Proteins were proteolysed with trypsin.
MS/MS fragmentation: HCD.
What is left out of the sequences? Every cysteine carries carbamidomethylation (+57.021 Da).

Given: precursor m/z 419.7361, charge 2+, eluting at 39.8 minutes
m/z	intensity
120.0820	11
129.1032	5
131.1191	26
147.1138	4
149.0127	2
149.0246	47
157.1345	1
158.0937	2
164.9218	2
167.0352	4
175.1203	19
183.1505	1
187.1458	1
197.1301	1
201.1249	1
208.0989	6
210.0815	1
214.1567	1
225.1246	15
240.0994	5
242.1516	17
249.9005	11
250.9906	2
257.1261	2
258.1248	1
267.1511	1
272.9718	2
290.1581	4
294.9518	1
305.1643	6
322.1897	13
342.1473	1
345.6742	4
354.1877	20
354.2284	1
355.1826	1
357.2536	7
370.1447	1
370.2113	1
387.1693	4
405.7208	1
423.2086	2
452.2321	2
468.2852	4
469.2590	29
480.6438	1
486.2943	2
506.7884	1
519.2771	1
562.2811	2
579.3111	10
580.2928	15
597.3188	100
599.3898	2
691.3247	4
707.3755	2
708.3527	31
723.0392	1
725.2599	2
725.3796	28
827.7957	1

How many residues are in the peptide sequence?
6 residues long.

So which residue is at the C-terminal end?
Residue: arginine (R).

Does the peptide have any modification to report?
No reportable modification.

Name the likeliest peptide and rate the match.
LQQFFR
ID confidence: 99%

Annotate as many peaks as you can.
imm(F) (120.0820) | y(1)-NH3 (158.0937) | y(1) (175.1203) | a(2) (214.1567) | b(2)-NH3 (225.1246) | b(2) (242.1516) | int. QQ (257.1261) | y(2)-NH3 (305.1643) | y(2) (322.1897) | b(3) (370.2113) | int. QFF (423.2086) | y(3)-NH3 (452.2321) | y(3) (469.2590) | y(4)-H2O (579.3111) | y(4)-NH3 (580.2928) | y(4) (597.3188) | y(5)-NH3 (708.3527) | y(5) (725.3796)

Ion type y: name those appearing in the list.
y1, y2, y3, y4 and y5.